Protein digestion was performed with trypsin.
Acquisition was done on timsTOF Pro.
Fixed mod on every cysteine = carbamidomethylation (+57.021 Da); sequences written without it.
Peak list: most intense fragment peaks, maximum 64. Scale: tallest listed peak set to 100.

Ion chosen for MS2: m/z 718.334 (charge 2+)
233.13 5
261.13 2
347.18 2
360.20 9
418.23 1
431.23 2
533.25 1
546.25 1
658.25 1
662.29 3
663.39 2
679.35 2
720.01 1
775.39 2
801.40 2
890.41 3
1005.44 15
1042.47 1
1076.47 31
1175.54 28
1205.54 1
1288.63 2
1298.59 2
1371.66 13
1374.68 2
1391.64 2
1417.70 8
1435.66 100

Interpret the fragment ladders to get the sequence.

The precursor, m/z 718.334 with charge state 2+, has neutral mass 1434.653 Da.

y-ion series, C-terminus onward, starting at 19.018 (water plus a proton):
y ion 418.23: +399.21 = a gap (residues unknown)
y ion 533.25: +115.02 = D
y ion 662.29: +129.04 = E
y ion 775.39: +113.10 = L/I
y ion 890.41: +115.02 = D
y ion 1005.44: +115.03 = D
y ion 1076.47: +71.03 = A
y ion 1175.54: +99.07 = V
y ion 1288.63: +113.09 = L/I
Intact peptide (MH+) less the final y ion: 147.03 = M(+15.99)

The b series goes from the N-terminus, and its starting value is a proton (1.007):
b2 261.13: +260.12 = perhaps L/I + M(+15.99), or P + Y (order unknown)
b3 360.20: +99.07 = V
b4 431.23: +71.03 = A
b5 546.25: +115.02 = D

Result: M[+15.9949]LVADDLED(399.21 Da), incomplete where a mass is shown. Mass does not tell L from I, so L stands for either.

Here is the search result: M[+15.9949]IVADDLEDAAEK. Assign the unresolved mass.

399.21 = AAEK (calculated 399.212)
The peptide's calculated mass is 1434.655 Da.

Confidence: firm, 99%
Ion assignments: a2 at 233.13; b2 at 261.13; b3 at 360.20; y4 at 418.23; b4 at 431.23; y5 at 533.25; b5 at 546.25; y6 at 662.29; y7 at 775.39; y8 at 890.41; y9 at 1005.44; y10 at 1076.47; y11 at 1175.54; y12 at 1288.63; precursor at 1435.66